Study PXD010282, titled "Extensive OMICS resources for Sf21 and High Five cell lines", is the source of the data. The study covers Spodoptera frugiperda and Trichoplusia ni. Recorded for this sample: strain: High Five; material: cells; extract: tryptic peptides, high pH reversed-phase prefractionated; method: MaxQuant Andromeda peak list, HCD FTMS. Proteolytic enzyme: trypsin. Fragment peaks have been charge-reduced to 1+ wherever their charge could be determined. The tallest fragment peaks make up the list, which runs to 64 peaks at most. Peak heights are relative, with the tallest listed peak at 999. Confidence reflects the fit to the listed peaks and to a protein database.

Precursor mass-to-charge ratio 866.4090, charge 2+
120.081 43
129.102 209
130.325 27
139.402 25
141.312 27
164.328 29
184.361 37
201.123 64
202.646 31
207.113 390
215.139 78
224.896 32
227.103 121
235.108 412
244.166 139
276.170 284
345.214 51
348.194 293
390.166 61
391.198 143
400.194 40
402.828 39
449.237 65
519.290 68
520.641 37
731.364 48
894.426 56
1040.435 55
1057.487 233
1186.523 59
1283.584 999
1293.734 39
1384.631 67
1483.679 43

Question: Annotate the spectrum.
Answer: y2 244.166 | y3 345.214 | y6 731.364 | y7 894.426 | y8 1057.487 | y9 1186.523 | y10 1283.584 | y11 1384.631 | b2 235.108 | b3 348.194 | b4 449.237 | y1-18 129.102 | a2 207.113 | internal-LT 215.139 | internal-PE 227.103 | internal-PEY 390.166 | F immonium 120.081

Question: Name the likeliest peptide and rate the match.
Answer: SFLTPEYYEEQTPK
Confidence: very strong, 99%

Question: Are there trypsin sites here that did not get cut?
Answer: There are none.

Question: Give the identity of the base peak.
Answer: The m/z 1283.584 peak is y10, meaning the last 10 residues (PEYYEEQTPK), charge 1+.